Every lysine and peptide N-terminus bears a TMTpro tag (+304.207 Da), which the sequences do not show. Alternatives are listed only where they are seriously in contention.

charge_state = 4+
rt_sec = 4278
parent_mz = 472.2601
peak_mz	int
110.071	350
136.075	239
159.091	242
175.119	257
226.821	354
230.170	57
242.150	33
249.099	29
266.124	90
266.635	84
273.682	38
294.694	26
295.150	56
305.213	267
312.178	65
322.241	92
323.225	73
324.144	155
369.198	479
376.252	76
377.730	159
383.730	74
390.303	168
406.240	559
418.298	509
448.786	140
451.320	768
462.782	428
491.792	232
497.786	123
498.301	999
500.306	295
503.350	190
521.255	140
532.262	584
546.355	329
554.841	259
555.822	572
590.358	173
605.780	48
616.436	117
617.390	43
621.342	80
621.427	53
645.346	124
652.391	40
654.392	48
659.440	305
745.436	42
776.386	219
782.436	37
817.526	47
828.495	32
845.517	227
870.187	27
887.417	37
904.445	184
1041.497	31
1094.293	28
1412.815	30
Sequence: IQIWHQMIYGHR
How sure: 95%
Elemental formula: C81[13C]7H133N23[15N]2O19S
Protein: Maltose/maltodextrin transport permease homologue (malF, Q6MNM0)
Residues: 23-34
Observed mass: 1885.011 Da
Identified fragments:
- imm. H, 110.071
- imm. Y, 136.075
- imm. W, 159.091
- y1, 175.119
- internal-QI, 242.150
- internal-HQ, 266.124
- y4^2, 266.635
- y2-NH3, 295.150
- tag ion, 305.213
- y2, 312.178
- internal-WH, 324.144
- y3, 369.198
- a1, 390.303
- b1, 418.298
- b5^2, 491.792
- y8^2, 521.255
- y4, 532.262
- b2, 546.355
- b6^2, 555.822
- y9-NH3^2, 605.780
- b7^2, 621.342
- y5, 645.346
- b3, 659.440
- y6, 776.386
- a4, 817.526
- b4-NH3, 828.495
- b4, 845.517
- y7-NH3, 887.417
- y7, 904.445
- y8, 1041.497

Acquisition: The sample comes from Bdellovibrio bacteriovorus HD100. Sample conditions: strain: HD100 and K-12 MG1655; material: cell pellet; genotype: wild type; medium: Ca/HEPES buffer. Cleavage enzyme: trypsin. Data acquired on Orbitrap Fusion Lumos.